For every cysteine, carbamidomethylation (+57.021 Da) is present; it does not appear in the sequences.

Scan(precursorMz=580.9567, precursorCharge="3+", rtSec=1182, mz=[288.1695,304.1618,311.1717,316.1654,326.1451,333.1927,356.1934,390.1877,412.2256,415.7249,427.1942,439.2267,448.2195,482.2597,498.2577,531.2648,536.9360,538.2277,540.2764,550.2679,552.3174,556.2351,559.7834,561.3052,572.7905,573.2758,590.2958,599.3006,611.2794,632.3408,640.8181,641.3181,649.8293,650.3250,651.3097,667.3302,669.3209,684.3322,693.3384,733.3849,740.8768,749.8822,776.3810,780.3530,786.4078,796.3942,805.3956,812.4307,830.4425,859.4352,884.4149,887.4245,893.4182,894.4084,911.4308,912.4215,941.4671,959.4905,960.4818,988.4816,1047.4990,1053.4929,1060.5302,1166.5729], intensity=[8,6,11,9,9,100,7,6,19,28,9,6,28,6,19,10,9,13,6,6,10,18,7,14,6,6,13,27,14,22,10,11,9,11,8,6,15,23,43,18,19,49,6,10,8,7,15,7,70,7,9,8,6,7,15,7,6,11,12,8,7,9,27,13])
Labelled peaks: y2-NH3 at 316.1654 | STH internal at 326.1451 | y2 at 333.1927 | b4 at 356.1934 | y7(2+) at 415.7249 | STHT internal at 427.1942 | y3 at 448.2195 | PTAID internal at 498.2577 | y4 at 561.3052 | y10-H2O(2+) at 590.2958 | y10(2+) at 599.3006 | y5 at 632.3408 | y11-H2O(2+) at 640.8181 | y11-H2O(2+) M+1 at 641.3181 | y11(2+) at 649.8293 | y11(2+) M+1 at 650.3250 | y12-H2O(2+) at 684.3322 | y12(2+) at 693.3384 | y6 at 733.3849 | y13-H2O(2+) at 740.8768 | y13(2+) at 749.8822 | y14-NH3(2+) at 805.3956 | y7-H2O at 812.4307 | y7 at 830.4425 | b9-H2O at 893.4182 | b9 at 911.4308 | y8-H2O at 941.4671 | y8 at 959.4905 | y9 at 1060.5302
Peptide call: GGQLSTHTEPTAIDWK
How sure: 0.99
Other candidates: none
Modifications: none; Elemental formula: C76H117N21O26; Calculated mass: 1739.8479 Da; Precursor mass error: +0.2 ppm; Share of listed intensity explained: 67%; Bonds covered: 12 of 15; Protein match: Amine oxidase domain-containing protein (MXAN_1943, Q1DAZ2); Protein positions: 221-236; Measured neutral mass: 1739.848 Da; Order taken from the database: G1-Q3, W15-K16

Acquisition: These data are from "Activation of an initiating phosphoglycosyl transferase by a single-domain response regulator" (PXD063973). The sample comes from Myxococcus xanthus DK 1622. The sample: strain: DK1622 background; material: cells. Digestion of the proteins employed trypsin. These are HCD spectra acquired on Orbitrap Exploris 480.